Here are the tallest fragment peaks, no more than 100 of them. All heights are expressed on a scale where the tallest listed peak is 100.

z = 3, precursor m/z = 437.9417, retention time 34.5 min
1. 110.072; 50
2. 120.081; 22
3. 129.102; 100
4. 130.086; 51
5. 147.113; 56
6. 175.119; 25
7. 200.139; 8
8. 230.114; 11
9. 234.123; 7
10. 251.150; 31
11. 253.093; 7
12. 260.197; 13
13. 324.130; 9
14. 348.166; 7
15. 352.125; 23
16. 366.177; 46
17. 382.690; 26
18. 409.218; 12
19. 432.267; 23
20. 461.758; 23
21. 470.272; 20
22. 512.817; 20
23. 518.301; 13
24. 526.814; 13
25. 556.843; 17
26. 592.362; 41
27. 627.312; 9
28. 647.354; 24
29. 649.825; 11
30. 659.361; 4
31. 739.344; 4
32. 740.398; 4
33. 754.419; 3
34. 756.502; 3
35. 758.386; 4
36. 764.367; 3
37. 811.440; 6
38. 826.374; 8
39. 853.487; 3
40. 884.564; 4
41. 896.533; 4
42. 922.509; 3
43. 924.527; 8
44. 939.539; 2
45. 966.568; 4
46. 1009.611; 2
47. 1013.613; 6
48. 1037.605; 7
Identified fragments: 147.113 y1; 260.197 y2; 756.502 y6; 884.564 y7; 1013.613 y8; 556.843 y9²⁺; 592.362 y10²⁺; 200.139 b2; 939.539 b8; 470.272 b8²⁺; 526.814 b9²⁺; 129.102 y1-H2O; 130.086 y1-NH3; 922.509 b8-NH3; 461.758 b8-NH3²⁺; 518.301 b9-NH3²⁺; 432.267 prec-NH3³⁺
Likeliest peptide: KAVEQIRNILK
How sure: very high, 99%
Modifications: none; Formula: C58H106N18O16; Theoretical neutral mass: 1310.8034 Da; Matched intensity: 50%; Cleavages seen: 8 of 10; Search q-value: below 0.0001; Protein's organism: Mus musculus; Residues the ladder does not order: I6-N8

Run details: Sample from Mus musculus. Digestion protease: trypsin. Tandem mass spectra were obtained on Q Exactive HF-X by means of HCD fragmentation.